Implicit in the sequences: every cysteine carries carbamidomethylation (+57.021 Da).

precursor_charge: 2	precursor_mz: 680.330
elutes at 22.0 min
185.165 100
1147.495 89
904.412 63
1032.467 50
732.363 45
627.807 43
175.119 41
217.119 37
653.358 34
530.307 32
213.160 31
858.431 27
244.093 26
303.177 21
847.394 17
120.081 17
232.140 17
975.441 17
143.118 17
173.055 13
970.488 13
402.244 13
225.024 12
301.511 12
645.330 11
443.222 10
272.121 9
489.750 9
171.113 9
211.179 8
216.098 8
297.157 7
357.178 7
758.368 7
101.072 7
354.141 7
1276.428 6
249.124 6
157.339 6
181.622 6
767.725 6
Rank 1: IVDGAGDSDQVAGR
Reliability: 0.99
Theoretical neutral mass: 1358.6426 Da; Share of listed intensity explained: 68%; Bonds covered: 12 of 13; Cleavage: one end was not made by the enzyme
Assignments:
Imm-Q: 101.072
int. VA-CO: 143.118
int. VA: 171.113
int. DG: 173.055
y(1): 175.119
a(2): 185.165
b(2): 213.160
int. DQ-CO: 216.098
y(2): 232.140
int. DQ: 244.093
y(3): 303.177
y(4): 402.244
y(5): 530.307
y(6): 645.330
y(7): 732.363
y(8): 847.394
y(9): 904.412
y(10): 975.441
y(11): 1032.467
y(12): 1147.495

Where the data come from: Source species: Streptomyces peucetius subsp. caesius. Proteins were cut into peptides with trypsin. The peptide ions were fragmented by HCD; the mass spectrometer was Q Exactive HF.